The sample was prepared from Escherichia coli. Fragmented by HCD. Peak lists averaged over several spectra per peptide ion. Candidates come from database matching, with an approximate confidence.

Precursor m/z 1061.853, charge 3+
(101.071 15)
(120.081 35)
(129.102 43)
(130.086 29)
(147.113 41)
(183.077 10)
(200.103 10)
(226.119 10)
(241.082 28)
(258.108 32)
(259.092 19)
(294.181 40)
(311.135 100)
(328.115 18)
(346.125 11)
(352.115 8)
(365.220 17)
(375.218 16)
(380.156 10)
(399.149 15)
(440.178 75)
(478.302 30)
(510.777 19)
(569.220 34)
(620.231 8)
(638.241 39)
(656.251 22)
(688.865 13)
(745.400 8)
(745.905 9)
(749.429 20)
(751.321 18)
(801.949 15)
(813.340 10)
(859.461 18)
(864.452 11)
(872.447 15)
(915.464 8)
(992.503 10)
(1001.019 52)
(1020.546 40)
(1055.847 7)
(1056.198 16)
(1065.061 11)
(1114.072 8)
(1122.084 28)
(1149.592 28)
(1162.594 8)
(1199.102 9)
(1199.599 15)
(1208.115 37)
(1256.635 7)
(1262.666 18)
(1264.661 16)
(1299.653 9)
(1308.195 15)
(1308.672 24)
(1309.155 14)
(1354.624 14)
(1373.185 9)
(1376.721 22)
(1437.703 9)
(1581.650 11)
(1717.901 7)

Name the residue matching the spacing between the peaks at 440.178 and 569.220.
The match is glutamate (E): gap 129.042, residue mass 129.043.

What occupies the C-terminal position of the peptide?
Lysine (K).

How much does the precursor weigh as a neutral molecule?
Applying (m/z − 1.00728) × 3 yields 3182.537 Da.

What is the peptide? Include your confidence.
#1 Q(-17.03)AQEESLGDNKPADDLLNLEGVDRDLAFK - near certain

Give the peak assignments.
[(147.113, "y1"), (294.181, "y2"), (365.220, "y3"), (478.302, "y4"), (749.429, "y6"), (375.218, "y6^2+"), (864.452, "y7"), (1020.546, "y9"), (510.777, "y9^2+"), (1149.592, "y10"), (1262.666, "y11"), (1376.721, "y12"), (688.865, "y12^2+"), (745.400, "y13^2+"), (801.949, "y14^2+"), (1717.901, "y15"), (859.461, "y15^2+"), (1001.019, "y18^2+"), (1065.061, "y19^2+"), (1122.084, "y20^2+"), (1208.115, "y22^2+"), (1264.661, "y23^2+"), (183.077, "b2"), (311.135, "b3"), (440.178, "b4"), (569.220, "b5"), (656.251, "b6"), (1581.650, "b15"), (129.102, "y1-H2O"), (130.086, "y1-NH3"), (992.503, "y18-NH3^2+"), (1199.102, "y22-H2O^2+"), (1199.599, "y22-NH3^2+"), (1299.653, "y24-NH3^2+"), (638.241, "b6-H2O"), (751.321, "b7-H2O"), (1055.847, "precursor-H2O^3+"), (200.103, "internal AQ"), (241.082, "internal EE-H2O"), (258.108, "internal QE"), (259.092, "internal EE"), (328.115, "internal EES-H2O"), (346.125, "internal EES"), (399.149, "internal PADD"), (101.071, "immonium Q"), (120.081, "immonium F"), (745.905, "y13^2+ isotope"), (1056.198, "precursor-H2O^3+ isotope")]

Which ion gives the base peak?
That peak, m/z 311.135, is b3: the first 3 residues (QAQ), charge 1+.